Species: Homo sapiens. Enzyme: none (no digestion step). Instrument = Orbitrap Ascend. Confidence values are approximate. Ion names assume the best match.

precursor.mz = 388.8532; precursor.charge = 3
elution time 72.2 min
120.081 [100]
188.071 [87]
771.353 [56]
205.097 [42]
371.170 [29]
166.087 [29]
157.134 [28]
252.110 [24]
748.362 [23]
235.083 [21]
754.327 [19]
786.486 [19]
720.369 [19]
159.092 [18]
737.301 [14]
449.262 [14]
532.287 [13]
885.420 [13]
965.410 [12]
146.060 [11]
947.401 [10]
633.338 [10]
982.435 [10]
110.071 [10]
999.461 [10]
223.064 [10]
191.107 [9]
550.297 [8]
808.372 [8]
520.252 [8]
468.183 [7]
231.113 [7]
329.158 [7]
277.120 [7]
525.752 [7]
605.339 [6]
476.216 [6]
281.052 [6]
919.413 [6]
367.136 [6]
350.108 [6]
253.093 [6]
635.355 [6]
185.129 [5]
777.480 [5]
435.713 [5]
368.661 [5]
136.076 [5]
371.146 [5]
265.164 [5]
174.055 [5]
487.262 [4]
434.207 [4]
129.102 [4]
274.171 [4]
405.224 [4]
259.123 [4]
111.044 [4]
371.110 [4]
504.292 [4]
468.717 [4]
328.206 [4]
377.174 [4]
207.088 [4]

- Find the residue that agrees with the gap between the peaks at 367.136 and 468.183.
  A residue mass of 101.048, that of threonine (T), matches the observed gap of 101.047.

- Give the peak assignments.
  166.09 -> y1 +F; 550.30 -> y4 +RVE; 525.75 -> y8 2+; 252.11 -> b2 +NH; 367.14 -> b3 +D; 468.18 -> b4 +T; 771.35 -> b6 +FR; 435.71 -> b7 2+ +V; 999.46 -> b8 +E; 277.12 -> y2-H2O; 532.29 -> y4-H2O; 235.08 -> b2-NH3; 350.11 -> b3-NH3; 754.33 -> b6-NH3; 377.17 -> b6-H2O 2+; 982.44 -> b8-NH3; 405.22 -> int. TFR; 504.29 -> int. TFRV; 520.25 -> int. DTFR; 110.07 -> H immonium; 120.08 -> F immonium

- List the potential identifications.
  {"NHDTFRVEF": "99%"}

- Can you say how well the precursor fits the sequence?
  Error in ppm: +1.5 (calculated m/z 388.8526).

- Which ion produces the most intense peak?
  At m/z 120.081 the ion is F immonium, which denotes the immonium ion of phenylalanine.

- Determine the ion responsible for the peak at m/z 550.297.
  Ion: y4. m/z: 550.297. Corresponds to the last 4 residues (RVEF), charge 1+.